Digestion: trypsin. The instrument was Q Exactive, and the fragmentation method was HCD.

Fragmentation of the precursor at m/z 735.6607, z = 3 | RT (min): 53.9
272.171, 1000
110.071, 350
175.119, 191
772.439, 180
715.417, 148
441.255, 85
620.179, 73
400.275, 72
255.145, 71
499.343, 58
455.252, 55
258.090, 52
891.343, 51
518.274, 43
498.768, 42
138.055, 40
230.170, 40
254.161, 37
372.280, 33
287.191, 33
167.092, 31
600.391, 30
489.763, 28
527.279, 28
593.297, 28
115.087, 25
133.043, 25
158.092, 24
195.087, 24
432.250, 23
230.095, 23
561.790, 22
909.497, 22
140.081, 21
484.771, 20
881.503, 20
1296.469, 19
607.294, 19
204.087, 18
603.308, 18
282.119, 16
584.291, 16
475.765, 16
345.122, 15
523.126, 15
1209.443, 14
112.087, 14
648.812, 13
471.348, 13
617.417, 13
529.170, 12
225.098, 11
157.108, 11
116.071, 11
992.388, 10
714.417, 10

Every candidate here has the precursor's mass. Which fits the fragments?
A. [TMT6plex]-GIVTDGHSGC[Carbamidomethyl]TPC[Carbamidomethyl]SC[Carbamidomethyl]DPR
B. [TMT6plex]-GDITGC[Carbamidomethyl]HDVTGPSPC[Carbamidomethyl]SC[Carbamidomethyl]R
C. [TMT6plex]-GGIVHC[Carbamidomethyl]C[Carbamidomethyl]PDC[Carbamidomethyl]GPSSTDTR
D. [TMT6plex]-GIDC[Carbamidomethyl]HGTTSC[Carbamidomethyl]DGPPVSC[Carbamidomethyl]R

Choice A, [TMT6plex]-GIVTDGHSGC[Carbamidomethyl]TPC[Carbamidomethyl]SC[Carbamidomethyl]DPR.

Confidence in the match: 99%
Labelled peaks:
| m/z | ion |
|---|---|
| 175.119 | y1+ |
| 272.171 | y2+ |
| 891.343 | y7+ |
| 992.388 | y8+ |
| 1209.443 | y10+ |
| 1296.469 | y11+ |
| 287.191 | b1+ |
| 400.275 | b2+ |
| 499.343 | b3+ |
| 600.391 | b4+ |
| 715.417 | b5+ |
| 772.439 | b6+ |
| 909.497 | b7+ |
| 455.252 | b7++ |
| 498.768 | b8++ |
| 527.279 | b9++ |
| 607.294 | b10++ |
| 157.108 | y1-H2O+ |
| 158.092 | y1-NH3+ |
| 254.161 | y2-H2O+ |
| 255.145 | y2-NH3+ |
| 489.763 | b8-H2O++ |
| 518.274 | b9-H2O++ |
| 648.812 | b11-H2O++ |
| 372.280 | a2+ |
| 471.348 | a3+ |
| 881.503 | a7+ |
| 167.092 | internal GH-CO |
| 195.087 | internal GH |
| 225.098 | internal HS |
| 230.095 | internal PC[Carbamidomethyl]-CO |
| 258.090 | internal PC[Carbamidomethyl] |
| 282.119 | internal GHS |
| 345.122 | internal PC[Carbamidomethyl]S |
| 523.126 | internal C[Carbamidomethyl]SC[Carbamidomethyl]D |
| 620.179 | internal PC[Carbamidomethyl]SC[Carbamidomethyl]D |
| 110.071 | H immonium |
| 112.087 | R-NH3 immonium |
| 133.043 | C(cam) immonium |
| 230.170 | tag ion |